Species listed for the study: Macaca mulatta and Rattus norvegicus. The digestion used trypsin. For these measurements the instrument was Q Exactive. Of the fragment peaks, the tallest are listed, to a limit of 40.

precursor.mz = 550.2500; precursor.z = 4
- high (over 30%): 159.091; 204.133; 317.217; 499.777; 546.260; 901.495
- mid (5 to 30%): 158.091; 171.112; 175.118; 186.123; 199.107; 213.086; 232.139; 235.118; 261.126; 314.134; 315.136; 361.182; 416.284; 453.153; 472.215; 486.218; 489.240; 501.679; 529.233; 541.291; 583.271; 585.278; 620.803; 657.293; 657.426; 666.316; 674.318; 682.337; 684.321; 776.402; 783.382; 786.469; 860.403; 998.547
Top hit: AAGS[Phospho]KEHLPHTEWQGQEGR
Conf.: strong
Chemical formula: C90H137N30O33P | Cleavages seen: 8 of 18 | From protein: SPARC-like protein 1 (Sparcl1, P24054) | Order not shown by the fragments: A1-P9, H10-E12
Fragment matches:
y5 546.260
imm(W) 159.091
y3 361.182
y2 232.139
y1 175.118
y6-NH3 657.293
b8-H3PO4 776.402
y6 674.318
y4 489.240
b12-H3PO4 2+ 620.803
y5-NH3 529.233
y7 860.403
y1-NH3 158.091
y4-NH3 472.215
b9 2+ 486.218